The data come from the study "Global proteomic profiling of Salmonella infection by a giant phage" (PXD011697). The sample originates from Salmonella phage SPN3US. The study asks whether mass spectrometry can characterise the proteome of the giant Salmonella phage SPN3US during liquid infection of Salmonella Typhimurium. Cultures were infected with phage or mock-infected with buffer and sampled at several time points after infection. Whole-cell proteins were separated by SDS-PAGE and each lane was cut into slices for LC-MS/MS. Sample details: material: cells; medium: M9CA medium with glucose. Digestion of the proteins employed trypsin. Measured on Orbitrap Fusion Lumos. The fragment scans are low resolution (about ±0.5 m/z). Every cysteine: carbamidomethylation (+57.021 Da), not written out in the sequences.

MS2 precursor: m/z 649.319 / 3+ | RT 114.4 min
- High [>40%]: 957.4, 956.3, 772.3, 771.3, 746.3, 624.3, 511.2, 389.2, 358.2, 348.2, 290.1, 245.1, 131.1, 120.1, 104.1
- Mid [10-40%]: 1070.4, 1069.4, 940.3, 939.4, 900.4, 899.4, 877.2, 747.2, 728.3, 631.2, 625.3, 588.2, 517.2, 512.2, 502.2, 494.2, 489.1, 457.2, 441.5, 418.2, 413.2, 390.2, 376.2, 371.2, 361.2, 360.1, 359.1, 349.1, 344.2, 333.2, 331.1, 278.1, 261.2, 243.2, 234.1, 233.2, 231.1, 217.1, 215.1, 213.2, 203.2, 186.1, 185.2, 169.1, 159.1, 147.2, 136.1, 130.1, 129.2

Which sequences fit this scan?
SAMVLEDMIGQFLYNSK - 0.99

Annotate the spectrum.
104.1 (immonium M) | 120.1 (immonium F) | 131.1 (a2) | 136.1 (immonium Y) | 147.2 (y1) | 159.1 (b2) | 217.1 (y2-NH3) | 234.1 (y2) | 290.1 (b3) | 331.1 (y3-NH3) | 348.2 (y3) | 361.2 (a4) | 371.2 (b4-H2O) | 389.2 (b4) | 390.2 (b4 iso1) | 494.2 (y4-NH3) | 502.2 (b5) | 511.2 (y4) | 512.2 (y4 iso1) | 588.2 (b11++) | 624.3 (y5) | 625.3 (y5 iso1) | 631.2 (b6) | 728.3 (b7-H2O) | 746.3 (b7) | 747.2 (b7 iso1) | 771.3 (y6) | 772.3 (y6 iso1) | 877.2 (b8) | 899.4 (y7) | 956.3 (y8) | 1069.4 (y9)

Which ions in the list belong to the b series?
b2, b3, b4, b5, b6, b7, b8 and b11.

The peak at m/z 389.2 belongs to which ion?
m/z 389.2 is identified as b4, representing the first 4 residues (SAMV), charge 1+.